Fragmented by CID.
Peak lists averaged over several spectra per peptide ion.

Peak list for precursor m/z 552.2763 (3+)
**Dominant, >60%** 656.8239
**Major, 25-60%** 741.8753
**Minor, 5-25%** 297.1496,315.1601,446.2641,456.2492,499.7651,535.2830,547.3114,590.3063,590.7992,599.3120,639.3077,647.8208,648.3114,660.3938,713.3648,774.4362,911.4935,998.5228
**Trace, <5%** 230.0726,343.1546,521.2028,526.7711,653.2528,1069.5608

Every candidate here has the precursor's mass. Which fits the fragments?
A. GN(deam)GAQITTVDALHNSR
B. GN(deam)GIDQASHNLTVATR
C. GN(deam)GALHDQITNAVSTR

Chosen: B (GN(deam)GIDQASHNLTVATR). Matched b and y ion counts: 5 for A, 16 for B and 3 for C.

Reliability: 99%
Labelled peaks: y12²⁺ = 656.82; y14²⁺ = 741.88; y5 = 547.31; y7 = 774.44; y13²⁺ = 713.36; y10²⁺ = 535.28; y11²⁺ = 599.31; y11-NH3²⁺ = 590.80; y12-NH3²⁺ = 648.31; y4 = 446.26; y6 = 660.39; y9²⁺ = 499.77; a4 = 315.16; y12-H2O²⁺ = 647.82; y9 = 998.52; y11-H2O²⁺ = 590.31; y8 = 911.49; y8²⁺ = 456.25; b4 = 343.15; y10 = 1069.56; b3 = 230.07; y10-NH3²⁺ = 526.77